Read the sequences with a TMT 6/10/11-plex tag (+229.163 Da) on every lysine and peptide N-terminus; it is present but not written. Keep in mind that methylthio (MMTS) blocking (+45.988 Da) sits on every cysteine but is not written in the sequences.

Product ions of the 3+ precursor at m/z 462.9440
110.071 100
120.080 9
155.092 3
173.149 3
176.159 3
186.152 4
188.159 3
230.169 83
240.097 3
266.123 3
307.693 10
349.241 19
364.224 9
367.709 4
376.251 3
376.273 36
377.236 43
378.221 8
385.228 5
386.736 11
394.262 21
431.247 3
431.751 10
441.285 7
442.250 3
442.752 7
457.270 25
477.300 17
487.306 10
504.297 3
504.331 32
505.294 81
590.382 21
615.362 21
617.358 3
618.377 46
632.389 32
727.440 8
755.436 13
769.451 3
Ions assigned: 110.071 -> imm. H | 120.080 -> imm. F | 230.169 -> whole tag | 266.123 -> internal HQ | 349.241 -> a1+ | 376.273 -> y1+ | 377.236 -> b1+ | 378.221 -> b4++ | 385.228 -> y4++ | 442.250 -> b5++ | 457.270 -> p-NH3+++ | 477.300 -> a2+ | 487.306 -> y2-NH3+ | 504.331 -> y2+ | 505.294 -> b2+ | 590.382 -> a3+ | 615.362 -> y3-NH3+ | 618.377 -> b3+ | 632.389 -> y3+ | 727.440 -> a4+ | 755.436 -> b4+ | 769.451 -> y4+
Rank 1: FQIHQQK
Estimated confidence: very strong
Molecular formula: C58[13C]8H105N15[15N]2O15
Theoretical neutral mass: 1385.8185 Da
Matched intensity: 85%
Bonds covered: 6 of 6

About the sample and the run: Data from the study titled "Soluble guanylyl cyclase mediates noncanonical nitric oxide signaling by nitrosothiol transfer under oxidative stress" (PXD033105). Species in the dataset: Mus musculus and Rattus norvegicus. Digest: trypsin. Instrument used: Q Exactive HF.